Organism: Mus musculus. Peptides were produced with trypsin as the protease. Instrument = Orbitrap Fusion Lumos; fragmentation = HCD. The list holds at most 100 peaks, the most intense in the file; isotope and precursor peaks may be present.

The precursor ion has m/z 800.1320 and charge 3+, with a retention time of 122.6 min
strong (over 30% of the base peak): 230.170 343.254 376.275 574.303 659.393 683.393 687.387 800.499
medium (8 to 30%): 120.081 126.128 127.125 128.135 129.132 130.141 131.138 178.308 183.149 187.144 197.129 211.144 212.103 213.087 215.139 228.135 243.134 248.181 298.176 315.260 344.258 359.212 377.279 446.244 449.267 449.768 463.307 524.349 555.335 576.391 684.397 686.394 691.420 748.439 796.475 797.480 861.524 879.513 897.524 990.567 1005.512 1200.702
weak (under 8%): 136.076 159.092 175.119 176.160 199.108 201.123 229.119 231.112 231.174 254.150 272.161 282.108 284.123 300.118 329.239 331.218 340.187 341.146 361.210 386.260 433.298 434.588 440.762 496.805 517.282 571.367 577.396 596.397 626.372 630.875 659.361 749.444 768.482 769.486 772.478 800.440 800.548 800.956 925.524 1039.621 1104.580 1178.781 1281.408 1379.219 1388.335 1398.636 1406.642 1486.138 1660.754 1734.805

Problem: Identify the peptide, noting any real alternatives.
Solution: (+229.16)-IPDAGITLTSPIELGDISK(+229.16)
Estimated confidence: 0.99

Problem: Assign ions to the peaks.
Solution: 126.128 (reporter) | 127.125 (reporter) | 128.135 (reporter) | 129.132 (reporter) | 130.141 (reporter) | 131.138 (reporter) | 230.170 (whole tag) | 231.174 (whole tag isotope) | 254.150 (int(GIT-H2O)) | 272.161 (int(GIT)) | 284.123 (int(PDA)) | 298.176 (int(SPI)) | 315.260 (a1) | 340.187 (int(PIE)) | 341.146 (int(PDAG)) | 343.254 (b1) | 344.258 (b1 isotope) | 376.275 (y1) | 377.279 (y1 isotope) | 463.307 (y2) | 555.335 (b3) | 576.391 (y3) | 577.396 (y3 isotope) | 626.372 (b4) | 683.393 (b5) | 684.397 (b5 isotope) | 691.420 (y4) | 748.439 (y5) | 749.444 (y5 isotope) | 768.482 (a6) | 796.475 (b6) | 797.480 (b6 isotope) | 861.524 (y6) | 879.513 (b7-H2O) | 897.524 (b7) | 990.567 (y7) | 1200.702 (y9)

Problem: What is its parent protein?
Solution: Sulfotransferase (Sult6b2, B7ZWN4), residues 60 to 78.